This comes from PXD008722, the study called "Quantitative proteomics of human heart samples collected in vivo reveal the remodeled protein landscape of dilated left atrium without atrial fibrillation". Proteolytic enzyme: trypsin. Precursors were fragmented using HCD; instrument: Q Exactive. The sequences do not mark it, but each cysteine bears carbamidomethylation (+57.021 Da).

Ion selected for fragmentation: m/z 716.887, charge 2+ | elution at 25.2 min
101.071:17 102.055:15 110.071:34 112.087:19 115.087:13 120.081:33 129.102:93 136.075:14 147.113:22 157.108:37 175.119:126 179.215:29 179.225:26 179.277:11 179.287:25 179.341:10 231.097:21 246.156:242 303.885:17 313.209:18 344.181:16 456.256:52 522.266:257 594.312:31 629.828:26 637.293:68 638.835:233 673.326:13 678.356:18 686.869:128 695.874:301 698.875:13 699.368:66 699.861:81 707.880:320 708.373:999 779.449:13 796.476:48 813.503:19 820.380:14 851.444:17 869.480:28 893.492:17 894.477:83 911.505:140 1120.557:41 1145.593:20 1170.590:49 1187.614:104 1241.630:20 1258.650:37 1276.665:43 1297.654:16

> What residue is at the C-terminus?
It is arginine (R).

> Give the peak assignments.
{"y1 +R": 175.119, "y2 +A": 246.156, "y4 +FE": 522.266, "y5 +D": 637.293, "y9": 1120.557, "y10 +R": 1276.665, "y10^2": 638.835, "b2 +RR": 313.209, "b6": 796.476, "b7 +D": 911.505, "b7^2": 456.256, "b9 +FE": 1187.614, "b9^2": 594.312, "b10 +A": 1258.650, "b10^2": 629.828, "y1-18": 157.108, "b6-17": 779.449, "b7-18": 893.492, "b7-17": 894.477, "b9-17": 1170.590, "b10-17": 1241.630, "parent-18^2": 707.880, "parent-17^2": 708.373, "Imm-Q": 101.071, "Imm-E": 102.055, "Imm-R-17": 112.087, "Imm-F": 120.081}

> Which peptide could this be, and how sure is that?
RRLQIEDFEAR, 0.99